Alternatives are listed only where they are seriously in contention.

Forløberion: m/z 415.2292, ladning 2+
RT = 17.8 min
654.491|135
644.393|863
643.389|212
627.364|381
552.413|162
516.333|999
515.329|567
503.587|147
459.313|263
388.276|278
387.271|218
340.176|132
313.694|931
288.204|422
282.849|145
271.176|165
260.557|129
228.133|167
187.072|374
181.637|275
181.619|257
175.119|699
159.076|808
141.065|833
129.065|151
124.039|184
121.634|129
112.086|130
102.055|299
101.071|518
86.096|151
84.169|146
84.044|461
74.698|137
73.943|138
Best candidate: GEQGAVIR (0.95)
Chemical formula: C34H60N12O12; Theoretical neutral mass: 828.4454 Da; Neutral mass: 828.444 Da; Stretches of unproven order: G1-E2, G4-A5
Fragment ions: E-18 immonium 84.044, L/I immonium 86.096, Q immonium 101.071, E immonium 102.055, R-17 immonium 112.086, a2 159.076, y1 175.119, b2 187.072, int(GAV) 228.133, y2-17 271.176, y2 288.204, y3 387.271, y5 515.329, y6 643.389

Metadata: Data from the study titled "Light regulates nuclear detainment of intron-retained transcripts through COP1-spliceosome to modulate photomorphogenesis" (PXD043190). Organism of origin: Arabidopsis thaliana. Conditions of this sample: genotype: DCS2 overexpression (YFP tag); treatment: immunoprecipitation bait DCS2 (YFP tag). The digestion used trypsin. Measured on Orbitrap Fusion (HCD).